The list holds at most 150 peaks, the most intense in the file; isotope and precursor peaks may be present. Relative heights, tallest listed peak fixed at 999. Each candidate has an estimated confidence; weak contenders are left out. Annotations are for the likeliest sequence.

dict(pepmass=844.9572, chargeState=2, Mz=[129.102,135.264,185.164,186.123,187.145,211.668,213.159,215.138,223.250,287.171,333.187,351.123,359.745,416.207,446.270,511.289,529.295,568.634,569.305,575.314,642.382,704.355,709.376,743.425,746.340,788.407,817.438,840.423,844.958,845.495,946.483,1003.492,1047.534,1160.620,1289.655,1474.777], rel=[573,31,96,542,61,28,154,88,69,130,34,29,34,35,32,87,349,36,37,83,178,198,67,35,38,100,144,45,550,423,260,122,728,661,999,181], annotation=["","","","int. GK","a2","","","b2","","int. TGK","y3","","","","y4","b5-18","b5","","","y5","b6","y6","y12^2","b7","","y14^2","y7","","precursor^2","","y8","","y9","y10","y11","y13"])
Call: ITGKELTELEELSAR - very high
PTMs: none | Formula: C72H125N19O27 | Error: +0.4 ppm | Intensity explained: 76% | Backbone bonds with an ion: 12 of 14 | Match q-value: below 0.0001 | Species: Nitrososphaera viennensis | Measured neutral mass: 1687.900 Da | Residues whose order the peaks leave open: S13-R15

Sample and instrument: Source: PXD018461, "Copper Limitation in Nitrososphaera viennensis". Organism of origin: Nitrososphaera viennensis EN76. Sample details: strain: EN76; material: cells; treatment: copper limitation (TETA chelator); time: 13 days; extract: TRIzol protein extract. The protein sample was treated with trypsin for digestion. Tandem mass spectra were obtained on Q Exactive Plus. Where isotope peaks gave a fragment's charge, it was converted to its singly charged m/z.